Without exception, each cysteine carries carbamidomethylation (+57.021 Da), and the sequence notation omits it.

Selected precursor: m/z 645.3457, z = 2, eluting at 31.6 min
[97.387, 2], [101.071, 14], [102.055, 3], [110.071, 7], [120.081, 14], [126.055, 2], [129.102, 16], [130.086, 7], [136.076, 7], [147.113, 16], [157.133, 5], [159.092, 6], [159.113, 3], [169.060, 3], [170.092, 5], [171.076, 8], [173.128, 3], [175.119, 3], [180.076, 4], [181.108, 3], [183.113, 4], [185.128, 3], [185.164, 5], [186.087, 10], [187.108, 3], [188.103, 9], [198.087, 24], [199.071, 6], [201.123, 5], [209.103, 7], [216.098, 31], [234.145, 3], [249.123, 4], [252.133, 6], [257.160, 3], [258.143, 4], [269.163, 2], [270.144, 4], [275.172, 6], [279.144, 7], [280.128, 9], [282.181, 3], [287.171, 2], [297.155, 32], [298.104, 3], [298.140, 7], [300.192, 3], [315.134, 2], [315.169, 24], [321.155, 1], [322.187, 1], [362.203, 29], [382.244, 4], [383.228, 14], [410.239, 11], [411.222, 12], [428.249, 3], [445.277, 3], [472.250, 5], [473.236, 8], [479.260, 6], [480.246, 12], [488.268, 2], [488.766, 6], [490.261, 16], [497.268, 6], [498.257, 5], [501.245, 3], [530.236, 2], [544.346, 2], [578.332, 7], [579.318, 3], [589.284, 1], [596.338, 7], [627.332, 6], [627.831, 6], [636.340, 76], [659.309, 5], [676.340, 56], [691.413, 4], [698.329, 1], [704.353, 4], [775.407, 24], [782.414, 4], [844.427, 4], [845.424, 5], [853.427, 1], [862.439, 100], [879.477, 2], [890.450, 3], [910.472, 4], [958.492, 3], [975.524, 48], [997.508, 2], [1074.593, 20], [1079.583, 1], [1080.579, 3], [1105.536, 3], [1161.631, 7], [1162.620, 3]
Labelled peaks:
mz,ion
147.113,y1 +K
275.172,y2 +Q
362.203,y3 +S
490.261,y4 +Q
676.340,y5 +W
775.407,y6 +V
862.439,y7 +S
975.524,y8 +L
488.268,y8++
1074.593,y9 +V
1161.631,y10 +S
216.098,b2 +QS
315.169,b3 +V
428.249,b4 +L
129.102,y1-H2O
130.086,y1-NH3
257.160,y2-H2O
258.143,y2-NH3
472.250,y4-H2O
473.236,y4-NH3
659.309,y5-NH3
844.427,y7-H2O
958.492,y8-NH3
479.260,y8-H2O++
198.087,b2-H2O
199.071,b2-NH3
297.155,b3-H2O
298.140,b3-NH3
410.239,b4-H2O
411.222,b4-NH3
497.268,b5-H2O
498.257,b5-NH3
596.338,b6-H2O
782.414,b7-H2O
910.472,b8-H2O
997.508,b9-H2O
101.071,a1
188.103,a2
287.171,a3
636.340,precursor-H2O++
159.113,internal-SV-CO
173.128,internal-LS-CO
183.113,internal-LS-H2O
187.108,internal-SV
201.123,internal-LS
282.181,internal-SVL-H2O
300.192,internal-SVL
501.245,internal-SVWQ
530.236,internal-WQSQ
159.092,imm W
Proposed peptide: QSVLSVWQSQK
Conf.: very high
Mods: none
Calculated mass: 1288.6776 Da
Precursor error: -0.5 ppm
Backbone bonds with an ion: 10 of 10
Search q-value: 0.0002

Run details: The proteins were cleaved with trypsin. Mass spectrometer: Q Exactive Plus.